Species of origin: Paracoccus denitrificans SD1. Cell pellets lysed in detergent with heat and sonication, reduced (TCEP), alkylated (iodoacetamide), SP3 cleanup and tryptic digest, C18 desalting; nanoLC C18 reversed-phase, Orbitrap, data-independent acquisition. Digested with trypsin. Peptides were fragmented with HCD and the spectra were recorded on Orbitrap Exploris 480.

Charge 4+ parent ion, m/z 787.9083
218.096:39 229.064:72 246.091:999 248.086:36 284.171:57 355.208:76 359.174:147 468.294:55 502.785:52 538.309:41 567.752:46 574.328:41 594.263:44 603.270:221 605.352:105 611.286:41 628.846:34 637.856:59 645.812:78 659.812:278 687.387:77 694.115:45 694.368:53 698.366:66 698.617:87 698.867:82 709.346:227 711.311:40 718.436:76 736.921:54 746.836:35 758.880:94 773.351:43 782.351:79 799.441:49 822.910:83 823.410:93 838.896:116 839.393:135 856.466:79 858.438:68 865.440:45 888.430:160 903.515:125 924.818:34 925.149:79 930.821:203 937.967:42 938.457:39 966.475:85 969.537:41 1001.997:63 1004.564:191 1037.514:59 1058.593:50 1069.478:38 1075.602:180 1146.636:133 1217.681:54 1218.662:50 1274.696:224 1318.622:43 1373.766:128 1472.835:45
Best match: MNIPVFHDDQHGTAIVVGAAATNALHIAHK
Reliability: 99%
Modified residues: none | Elemental formula: C139H218N42O40S | Theoretical neutral mass: 3147.6036 Da | Precursor error: +0.2 ppm | Matched intensity: 70% | Protein's organism: Paracoccus denitrificans | Measured neutral mass: 3147.604 Da
Peak assignments: 218.10 a2 | 229.06 b2-NH3 | 246.09 b2 | 284.17 y2 | 355.21 y3 | 359.17 b3 | 468.29 y4 | 502.79 y9²⁺ | 538.31 y10²⁺ | 605.35 y5 | 628.85 y13-H2O²⁺ | 637.86 y13²⁺ | 687.39 y14²⁺ | 698.37 y27⁴⁺ | 698.62 y27⁴⁺ isotope | 698.87 y27⁴⁺ 2nd isotope | 711.31 internal-PVFHDD | 718.44 y6 | 736.92 y15²⁺ | 746.84 b13²⁺ | 773.35 b14-H2O²⁺ | 782.35 b14²⁺ | 838.90 b15²⁺ | 839.39 b15²⁺ isotope | 865.44 y25³⁺ | 888.43 b16²⁺ | 903.52 y8 | 930.82 y27³⁺ | 937.97 b17²⁺ | 966.48 b18²⁺ | 1002.00 b19²⁺ | 1004.56 y9 | 1037.51 b20²⁺ | 1069.48 b9 | 1075.60 y10 | 1146.64 y11 | 1217.68 y12 | 1274.70 y13 | 1373.77 y14 | 1472.84 y15